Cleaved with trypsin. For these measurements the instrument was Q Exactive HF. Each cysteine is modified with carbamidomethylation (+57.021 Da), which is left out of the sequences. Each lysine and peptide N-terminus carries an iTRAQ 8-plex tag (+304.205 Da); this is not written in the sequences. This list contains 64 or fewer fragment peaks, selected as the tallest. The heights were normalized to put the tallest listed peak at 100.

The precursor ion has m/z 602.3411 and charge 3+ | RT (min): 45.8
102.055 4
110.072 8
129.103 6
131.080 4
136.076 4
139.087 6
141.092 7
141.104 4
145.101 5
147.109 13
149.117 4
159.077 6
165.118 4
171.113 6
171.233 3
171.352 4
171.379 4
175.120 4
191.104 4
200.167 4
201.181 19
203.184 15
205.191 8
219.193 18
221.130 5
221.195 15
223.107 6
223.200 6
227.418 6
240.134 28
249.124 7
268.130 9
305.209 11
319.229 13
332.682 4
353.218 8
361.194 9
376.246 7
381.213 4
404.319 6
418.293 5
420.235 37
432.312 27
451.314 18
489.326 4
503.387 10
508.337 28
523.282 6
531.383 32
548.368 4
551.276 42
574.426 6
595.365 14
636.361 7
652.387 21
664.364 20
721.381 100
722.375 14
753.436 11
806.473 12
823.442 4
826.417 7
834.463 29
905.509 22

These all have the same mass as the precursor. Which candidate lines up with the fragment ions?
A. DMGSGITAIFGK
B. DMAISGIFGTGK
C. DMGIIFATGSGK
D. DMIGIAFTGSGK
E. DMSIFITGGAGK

Answer: D (DMIGIAFTGSGK). Compare the matched b and y ions: 4 for A, 4 for B, 9 for C, 11 for D and 4 for E.

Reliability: very high, 99%
Peak annotations:
mz,ion
451.314,y1
508.337,y2
595.365,y3
652.387,y4
753.436,y5
420.235,b1
551.276,b2
664.364,b3
721.381,b4
834.463,b5
905.509,b6
523.282,a2
636.361,a3
806.473,a5
171.113,internal IG
305.209,tag ion